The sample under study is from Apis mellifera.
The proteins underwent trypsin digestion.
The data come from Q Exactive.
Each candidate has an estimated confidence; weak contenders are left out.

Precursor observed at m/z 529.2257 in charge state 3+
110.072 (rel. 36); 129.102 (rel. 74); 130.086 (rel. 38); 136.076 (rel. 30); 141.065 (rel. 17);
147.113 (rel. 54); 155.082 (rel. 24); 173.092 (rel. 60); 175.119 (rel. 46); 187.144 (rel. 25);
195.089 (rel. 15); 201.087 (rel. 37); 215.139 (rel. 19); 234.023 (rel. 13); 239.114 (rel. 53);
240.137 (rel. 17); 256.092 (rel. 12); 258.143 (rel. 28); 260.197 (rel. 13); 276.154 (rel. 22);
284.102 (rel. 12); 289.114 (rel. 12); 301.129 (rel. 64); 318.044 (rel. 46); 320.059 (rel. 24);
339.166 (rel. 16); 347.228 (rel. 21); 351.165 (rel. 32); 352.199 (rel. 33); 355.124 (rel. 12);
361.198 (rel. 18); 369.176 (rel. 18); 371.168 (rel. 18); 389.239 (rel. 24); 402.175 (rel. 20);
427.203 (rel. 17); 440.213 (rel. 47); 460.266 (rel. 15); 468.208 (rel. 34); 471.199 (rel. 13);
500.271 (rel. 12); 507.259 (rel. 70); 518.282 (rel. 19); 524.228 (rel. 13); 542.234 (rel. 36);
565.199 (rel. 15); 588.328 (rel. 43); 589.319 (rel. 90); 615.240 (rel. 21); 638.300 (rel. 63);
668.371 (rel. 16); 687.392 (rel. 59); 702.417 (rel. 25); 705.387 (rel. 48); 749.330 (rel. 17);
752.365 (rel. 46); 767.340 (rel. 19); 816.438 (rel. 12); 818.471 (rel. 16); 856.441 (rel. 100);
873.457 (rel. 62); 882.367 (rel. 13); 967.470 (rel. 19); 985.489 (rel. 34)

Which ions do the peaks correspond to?
y1-H2O = 129.102, y4 = 507.259, b2 = 301.129, y5 = 638.300, y1 = 147.113, y1-NH3 = 130.086, b5-H2O = 542.234, immonium H = 110.072, immonium Y = 136.076, y3 = 347.228, b3 = 402.175, y6 = 767.340, y6-H2O = 749.330, y2 = 260.197, b4-H2O = 471.199, y7 = 882.367

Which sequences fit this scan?
YHTSASGDEMC(cam)SLK, 99%
Probable co-eluting peptide: ANGEVQVWR [z=2] - y1 = 175.119, y2 = 361.198, y3 = 460.266, y4 = 588.328, y5 = 687.392, y6 = 816.438, y7 = 873.457